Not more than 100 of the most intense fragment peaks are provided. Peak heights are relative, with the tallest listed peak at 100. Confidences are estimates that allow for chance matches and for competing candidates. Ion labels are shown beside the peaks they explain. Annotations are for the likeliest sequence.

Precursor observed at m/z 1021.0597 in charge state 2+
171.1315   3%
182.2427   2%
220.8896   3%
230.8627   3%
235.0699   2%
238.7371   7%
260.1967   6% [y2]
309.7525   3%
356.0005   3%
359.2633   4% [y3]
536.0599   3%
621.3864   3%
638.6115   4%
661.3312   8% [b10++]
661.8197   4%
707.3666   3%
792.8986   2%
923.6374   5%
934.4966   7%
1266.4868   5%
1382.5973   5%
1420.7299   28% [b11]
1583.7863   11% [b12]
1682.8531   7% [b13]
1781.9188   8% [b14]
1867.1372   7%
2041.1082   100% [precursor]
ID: LEQYFERINQVYVVLK (fairly high, 90%)
Modifications: none; Elemental formula: C96H149N23O26; Calculated mass: 2040.1044 Da; Error: +0.2 ppm; Share of listed intensity explained: 70%; Bonds covered: 5 of 15; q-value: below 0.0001; Measured neutral mass: 2040.105 Da

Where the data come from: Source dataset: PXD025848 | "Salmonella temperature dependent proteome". The sample was taken from Salmonella enterica subsp. enterica serovar Typhimurium str. 14028S. Experimental condition: strain: 14028s (NCTC 12023); genotype: wild type; material: whole cell lysate; treatment: growth temperature 20 °C; medium: LB medium. The protein sample was treated with trypsin for digestion. Run on Q Exactive.